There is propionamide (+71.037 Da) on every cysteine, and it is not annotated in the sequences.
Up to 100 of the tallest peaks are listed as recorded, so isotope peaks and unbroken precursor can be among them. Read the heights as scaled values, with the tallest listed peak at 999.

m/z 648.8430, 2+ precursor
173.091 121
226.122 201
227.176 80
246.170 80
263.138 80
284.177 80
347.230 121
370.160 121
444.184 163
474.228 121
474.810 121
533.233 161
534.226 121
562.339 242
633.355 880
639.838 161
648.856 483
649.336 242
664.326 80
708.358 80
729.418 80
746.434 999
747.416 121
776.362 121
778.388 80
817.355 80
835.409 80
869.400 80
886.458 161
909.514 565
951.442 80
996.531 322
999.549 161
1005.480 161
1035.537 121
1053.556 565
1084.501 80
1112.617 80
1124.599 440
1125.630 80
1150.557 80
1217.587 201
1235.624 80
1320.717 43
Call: ATAGSYIASQTVK
Match probability: 0.99
Mods: none
Chemical formula: C56H93N15O20
Calculated mass: 1295.6721 Da
Bond coverage: 8 of 12
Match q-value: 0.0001
Matched peaks: 347.230 y3, 633.355 y6, 746.434 y7, 909.514 y8, 996.531 y9, 1053.556 y10, 1124.599 y11, 173.091 b2, 664.326 b7, 1150.557 b12, 729.418 y7-17, 1035.537 y10-18, 226.122 b3-18, 533.233 b6-18, 639.838 parent-18^2+

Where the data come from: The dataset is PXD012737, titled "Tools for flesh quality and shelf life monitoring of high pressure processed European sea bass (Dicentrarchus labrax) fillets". Origin (species): Dicentrarchus labrax. Conditions of this sample: run type: pooled QC. The peptides result from digestion with trypsin. The instrument used was TripleTOF 5600.